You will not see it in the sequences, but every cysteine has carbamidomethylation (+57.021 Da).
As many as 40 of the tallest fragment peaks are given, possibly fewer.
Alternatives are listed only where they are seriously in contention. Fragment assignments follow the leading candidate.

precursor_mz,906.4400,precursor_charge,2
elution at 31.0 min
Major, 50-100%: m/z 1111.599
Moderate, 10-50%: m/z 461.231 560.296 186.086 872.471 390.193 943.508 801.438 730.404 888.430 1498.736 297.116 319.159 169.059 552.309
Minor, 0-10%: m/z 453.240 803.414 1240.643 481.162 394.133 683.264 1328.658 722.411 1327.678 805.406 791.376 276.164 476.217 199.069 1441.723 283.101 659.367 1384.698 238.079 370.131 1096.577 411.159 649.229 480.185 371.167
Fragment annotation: 169.059 is b2-NH3 | 186.086 is b2 | 297.116 is b3-NH3 | 319.159 is y3 | 371.167 is b4 | 390.193 is y4 | 411.159 is b5-NH3 | 453.240 is int(PAAAAA) | 461.231 is y5 | 560.296 is y6 | 659.367 is y7 | 683.264 is b8-H2O | 730.404 is y8 | 801.438 is y9 | 872.471 is y10 | 943.508 is y11 | 1111.599 is y13 | 1240.643 is y14 | 1327.678 is y15 | 1384.698 is y16 | 1441.723 is y17 | 1498.736 is y18
Hits: {"GQQGGGSEPAAAAAVVAAGDK": "99%"}
Intensity explained: 76%
Organism: Homo sapiens
Order not fixed by the main ion series: G1-Q2, P9-A10, G19-K21

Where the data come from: The biological material was derived from Homo sapiens. The data were collected using HCD fragmentation.